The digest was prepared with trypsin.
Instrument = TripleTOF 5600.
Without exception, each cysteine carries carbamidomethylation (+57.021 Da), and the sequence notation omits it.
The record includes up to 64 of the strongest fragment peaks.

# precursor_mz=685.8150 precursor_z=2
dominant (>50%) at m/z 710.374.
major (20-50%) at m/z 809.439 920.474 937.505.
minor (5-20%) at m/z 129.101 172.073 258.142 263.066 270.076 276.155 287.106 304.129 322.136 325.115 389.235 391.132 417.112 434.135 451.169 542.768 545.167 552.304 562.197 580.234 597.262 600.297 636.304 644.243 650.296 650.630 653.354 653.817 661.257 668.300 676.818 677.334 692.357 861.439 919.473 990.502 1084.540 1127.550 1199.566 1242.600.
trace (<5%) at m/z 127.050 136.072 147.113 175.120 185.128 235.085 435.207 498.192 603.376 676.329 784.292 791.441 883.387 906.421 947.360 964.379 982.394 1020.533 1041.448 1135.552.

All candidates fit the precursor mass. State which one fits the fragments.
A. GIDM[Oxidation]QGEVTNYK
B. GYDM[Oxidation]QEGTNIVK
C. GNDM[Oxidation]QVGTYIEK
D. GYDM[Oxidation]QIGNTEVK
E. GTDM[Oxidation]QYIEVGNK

GNDM[Oxidation]QVGTYIEK, listed as C.

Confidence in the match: 99%
Annotated peaks: 147.113 -> y1 | 276.155 -> y2 | 389.235 -> y3 | 552.304 -> y4 | 653.354 -> y5 | 710.374 -> y6 | 809.439 -> y7 | 937.505 -> y8 | 1084.540 -> y9 | 542.768 -> y9++ | 1199.566 -> y10 | 172.073 -> b2 | 434.135 -> b4 | 562.197 -> b5 | 661.257 -> b6 | 982.394 -> b9 | 258.142 -> y2-H2O | 692.357 -> y6-H2O | 791.441 -> y7-H2O | 919.473 -> y8-H2O | 920.474 -> y8-NH3 | 1020.533 -> y9-CH4SO | 270.076 -> b3-NH3 | 417.112 -> b4-NH3 | 498.192 -> b5-CH4SO | 545.167 -> b5-NH3 | 597.262 -> b6-CH4SO | 644.243 -> b6-NH3 | 964.379 -> b9-H2O | 653.817 -> precursor-CH4SO++ | 676.818 -> precursor-H2O++ | 391.132 -> internal-DM[Oxidation]Q